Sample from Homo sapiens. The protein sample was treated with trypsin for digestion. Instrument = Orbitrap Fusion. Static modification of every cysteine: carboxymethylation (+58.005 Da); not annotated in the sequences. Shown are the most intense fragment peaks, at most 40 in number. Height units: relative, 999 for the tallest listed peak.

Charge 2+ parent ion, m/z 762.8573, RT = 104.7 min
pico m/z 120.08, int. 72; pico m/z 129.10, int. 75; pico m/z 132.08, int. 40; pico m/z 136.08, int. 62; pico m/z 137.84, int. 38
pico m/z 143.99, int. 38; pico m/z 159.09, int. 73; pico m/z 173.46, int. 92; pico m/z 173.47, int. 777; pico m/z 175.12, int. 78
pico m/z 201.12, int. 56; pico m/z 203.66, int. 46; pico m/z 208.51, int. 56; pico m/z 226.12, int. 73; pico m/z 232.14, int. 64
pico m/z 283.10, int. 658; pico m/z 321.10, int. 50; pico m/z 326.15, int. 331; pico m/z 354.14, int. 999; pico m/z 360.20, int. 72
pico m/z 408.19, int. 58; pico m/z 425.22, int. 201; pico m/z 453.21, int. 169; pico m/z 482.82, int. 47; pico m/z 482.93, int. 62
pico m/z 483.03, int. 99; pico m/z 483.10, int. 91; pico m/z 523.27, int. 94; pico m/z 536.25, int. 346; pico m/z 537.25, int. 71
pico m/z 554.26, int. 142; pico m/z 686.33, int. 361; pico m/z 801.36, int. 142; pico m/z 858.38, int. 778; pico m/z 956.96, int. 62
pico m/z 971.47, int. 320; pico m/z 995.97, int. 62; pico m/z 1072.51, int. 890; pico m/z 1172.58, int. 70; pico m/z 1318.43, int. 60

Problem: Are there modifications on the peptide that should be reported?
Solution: Yes. To report: cyclisation to pyroglutamate on the N-terminus.

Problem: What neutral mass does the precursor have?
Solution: That works out to 1523.700 Da: (m/z − 1.00728) × 2.

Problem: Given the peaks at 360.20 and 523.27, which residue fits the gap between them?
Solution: Here the gap is 163.07, a match for tyrosine (Y) with its residue mass of 163.06.

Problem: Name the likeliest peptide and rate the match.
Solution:
#1 (pyro)-QGNAVTLGDYYQGR (prob. 99%)

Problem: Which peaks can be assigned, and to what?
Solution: [(354.14, "b4"), (1072.51, "y9"), (858.38, "y7"), (283.10, "b3"), (686.33, "y5"), (536.25, "b6-18"), (326.15, "a4"), (971.47, "y8"), (425.22, "a5"), (453.21, "b5"), (554.26, "b6"), (801.36, "y6"), (523.27, "y4"), (175.12, "y1"), (360.20, "y3"), (232.14, "y2"), (136.08, "imm(Y)"), (201.12, "int VT")]

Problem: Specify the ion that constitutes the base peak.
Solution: The peak at m/z 354.14 comes from b4, that is, the first 4 residues (QGNA), charge 1+.

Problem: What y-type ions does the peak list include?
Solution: y1, y2, y3, y4, y5, y6, y7, y8 and y9.

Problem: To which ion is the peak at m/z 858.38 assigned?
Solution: What appears at m/z 858.38 is y7, namely the last 7 residues (GDYYQGR), charge 1+.

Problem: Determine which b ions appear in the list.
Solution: b3, b4, b5 and b6.